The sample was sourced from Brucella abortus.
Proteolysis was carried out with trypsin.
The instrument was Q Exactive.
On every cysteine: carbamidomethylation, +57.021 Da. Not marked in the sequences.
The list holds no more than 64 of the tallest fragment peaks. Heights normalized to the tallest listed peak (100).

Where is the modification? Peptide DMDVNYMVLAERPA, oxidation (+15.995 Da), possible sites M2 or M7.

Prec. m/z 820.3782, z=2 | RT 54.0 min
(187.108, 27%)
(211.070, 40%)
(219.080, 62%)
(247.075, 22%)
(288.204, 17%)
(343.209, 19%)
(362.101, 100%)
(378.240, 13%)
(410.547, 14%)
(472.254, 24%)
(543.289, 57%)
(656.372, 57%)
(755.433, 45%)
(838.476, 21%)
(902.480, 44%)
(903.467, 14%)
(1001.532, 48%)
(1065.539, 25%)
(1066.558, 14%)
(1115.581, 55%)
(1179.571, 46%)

M7 carries the modification: DMDVNYM[Oxidation]VLAERPA. Localization to M7 is in line with b3 at 362.101, y8 at 902.480 and y10 at 1179.571; localization to M2 is not.

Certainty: 0.99
Peak identities:
- 187.11: y2
- 219.08: a2
- 247.08: b2
- 343.21: y3
- 362.10: b3
- 472.25: y4
- 543.29: y5
- 656.37: y6
- 755.43: y7
- 838.48: y8-CH4SO
- 902.48: y8
- 1065.54: y9
- 1115.58: y10-CH4SO
- 1179.57: y10